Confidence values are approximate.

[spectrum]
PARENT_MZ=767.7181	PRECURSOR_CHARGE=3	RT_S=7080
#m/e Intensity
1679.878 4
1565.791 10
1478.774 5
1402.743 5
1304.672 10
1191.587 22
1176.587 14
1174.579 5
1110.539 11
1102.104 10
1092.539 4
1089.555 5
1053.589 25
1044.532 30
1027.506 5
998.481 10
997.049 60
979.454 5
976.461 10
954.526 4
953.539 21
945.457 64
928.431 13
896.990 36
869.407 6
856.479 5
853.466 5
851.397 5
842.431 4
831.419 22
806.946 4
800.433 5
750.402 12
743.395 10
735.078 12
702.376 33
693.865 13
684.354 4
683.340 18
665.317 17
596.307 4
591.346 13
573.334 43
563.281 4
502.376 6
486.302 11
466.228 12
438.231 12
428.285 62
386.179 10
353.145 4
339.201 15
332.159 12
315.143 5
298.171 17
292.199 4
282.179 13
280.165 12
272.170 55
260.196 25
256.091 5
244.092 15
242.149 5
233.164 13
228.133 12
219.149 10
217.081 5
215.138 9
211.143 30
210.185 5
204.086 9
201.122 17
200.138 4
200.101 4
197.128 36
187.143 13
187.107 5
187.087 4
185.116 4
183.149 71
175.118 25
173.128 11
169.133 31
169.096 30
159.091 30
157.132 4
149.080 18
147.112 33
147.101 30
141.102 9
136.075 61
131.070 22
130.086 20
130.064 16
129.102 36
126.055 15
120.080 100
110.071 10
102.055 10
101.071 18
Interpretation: EGSPIQAWQLFVNEESTIPR, probability 0.99
Calculated monoisotopic mass: 2300.1437 Da | Cleavages seen: 12 of 19 | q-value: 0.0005 | Protein match: Polymeric immunoglobulin receptor (PIGR, P01833) | Taxon: Homo sapiens | Termini: one end was not made by the enzyme
Peak identities: 120.08 (imm F), 945.46 (y8), 272.17 (y2), 573.33 (y5), 702.38 (y6), 1044.53 (y9), 159.09 (imm W), 175.12 (y1), 1191.59 (y10), 831.42 (y7), 101.07 (imm Q), 683.34 (b7), 665.32 (b7-H2O), 339.20 (internal PIQ), 928.43 (y8-NH3), 466.23 (b5-H2O), 1110.54 (b10), 486.30 (y4), 1304.67 (y11), 102.06 (a1), 386.18 (internal QAW), 869.41 (b8), 1027.51 (y9-NH3), 979.45 (b9-H2O), 256.09 (b3-H2O), 851.40 (b8-H2O), 1174.58 (y10-NH3), 1092.54 (b10-H2O), 596.31 (y10²⁺), 684.35 (y6-H2O), 353.15 (b4-H2O)

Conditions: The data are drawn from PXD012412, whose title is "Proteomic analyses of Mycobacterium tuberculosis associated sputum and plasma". The study covers Mycobacterium tuberculosis and Homo sapiens. Sample details: extract: FASP tryptic digest. Protein digestion was performed with trypsin. Fragmentation by HCD; spectra measured on Q Exactive.